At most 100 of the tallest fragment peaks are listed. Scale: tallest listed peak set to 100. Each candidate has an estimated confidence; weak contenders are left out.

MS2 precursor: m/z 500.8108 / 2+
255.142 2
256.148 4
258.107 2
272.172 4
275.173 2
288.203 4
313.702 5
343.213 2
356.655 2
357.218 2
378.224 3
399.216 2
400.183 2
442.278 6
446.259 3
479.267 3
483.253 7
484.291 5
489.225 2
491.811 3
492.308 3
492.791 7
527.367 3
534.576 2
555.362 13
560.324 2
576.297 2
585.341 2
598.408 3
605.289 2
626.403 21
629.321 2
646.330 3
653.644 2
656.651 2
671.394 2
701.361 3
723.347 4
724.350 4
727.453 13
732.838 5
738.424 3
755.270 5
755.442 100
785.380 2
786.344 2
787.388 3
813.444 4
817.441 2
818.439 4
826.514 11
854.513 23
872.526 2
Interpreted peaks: 755.442 = b7 | 854.513 = b8 | 626.403 = b6 | 555.362 = b5 | 826.514 = y8-H2O | 442.278 = b4 | 313.702 = b6++ | 378.224 = b7++ | 491.811 = precursor-H2O++ | 446.259 = y4 | 598.408 = a6 | 527.367 = a5 | 738.424 = b7-NH3 | 357.218 = y3-H2O | 343.213 = b3
Top hit: RVSVIAEVK
Confidence: 0.99
Mods: none; Elemental formula: C44H81N13O13; Calculated mass: 999.6077 Da; Precursor error: -0.6 ppm; Intensity explained: 61%; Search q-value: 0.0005; Observed mass: 999.607 Da; Stretches of unproven order: R1-S3

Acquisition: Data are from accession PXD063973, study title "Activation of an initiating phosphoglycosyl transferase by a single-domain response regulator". The material is from Myxococcus xanthus DK 1622. Sample conditions: strain: DK1622 background; material: cells. The peptides result from digestion with trypsin. The peptide ions were fragmented by HCD; the mass spectrometer was Orbitrap Exploris 480.